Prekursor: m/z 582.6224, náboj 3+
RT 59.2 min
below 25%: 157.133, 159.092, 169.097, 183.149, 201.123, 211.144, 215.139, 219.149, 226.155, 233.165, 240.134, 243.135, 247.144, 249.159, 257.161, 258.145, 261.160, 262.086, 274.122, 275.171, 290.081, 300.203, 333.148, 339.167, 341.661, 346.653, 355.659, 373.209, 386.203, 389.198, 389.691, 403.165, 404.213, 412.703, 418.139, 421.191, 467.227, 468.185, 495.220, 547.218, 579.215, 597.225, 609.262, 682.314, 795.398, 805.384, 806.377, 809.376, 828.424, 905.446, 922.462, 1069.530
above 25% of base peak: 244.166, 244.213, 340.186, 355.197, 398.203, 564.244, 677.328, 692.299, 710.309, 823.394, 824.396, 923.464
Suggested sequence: IEDHNTLVFLC[Carbamidomethyl]EQK (prob. 99%)
PTMs: carbamidomethylation on C11; Formula: C76H120N20O25S; Precursor mass error: -0.0 ppm; Bonds covered: 10 of 13; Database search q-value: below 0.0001; Taxon: Entamoeba histolytica; Observed mass: 1744.845 Da; Order not fixed by the main ion series: I1-E2, D3-H4, Q13-K14
Identified fragments:
| m/z | ion |
|---|---|
| 824.396 | y6 |
| 564.244 | y4 |
| 710.309 | b6 |
| 677.328 | y5 |
| 823.394 | b7 |
| 923.464 | y7 |
| 692.299 | b6-H2O |
| 922.462 | b8 |
| 805.384 | b7-H2O |
| 258.145 | y2-NH3 |
| 386.203 | y3-H2O |
| 233.165 | internal FL-CO |
| 275.171 | y2 |
| 257.161 | y2-H2O |
| 290.081 | internal C[Carbamidomethyl]E |
| 609.262 | b5 |
| 418.139 | internal C[Carbamidomethyl]EQ |
| 355.659 | b6++ |
| 215.139 | a2 |
| 404.213 | y3 |
| 547.218 | y4-NH3 |
| 274.122 | internal LC[Carbamidomethyl] |
| 795.398 | a7 |
| 219.149 | internal VF-CO |
| 339.167 | y5++ |
| 682.314 | a6 |
| 421.191 | internal FLC[Carbamidomethyl] |
| 261.160 | internal FL |
| 247.144 | internal VF |
| 495.220 | b4 |
| 468.185 | internal DHNT |
| 346.653 | b6-H2O++ |
| 262.086 | internal C[Carbamidomethyl]E-CO |
| 243.135 | b2 |
| 1069.530 | b9 |
| 412.703 | y6++ |
| 467.227 | a4 |
| 403.165 | internal LC[Carbamidomethyl]E |

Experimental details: Organism: Entamoeba histolytica HM-1:IMSS. Peptides were produced with trypsin as the protease. Acquired on Orbitrap Fusion Lumos.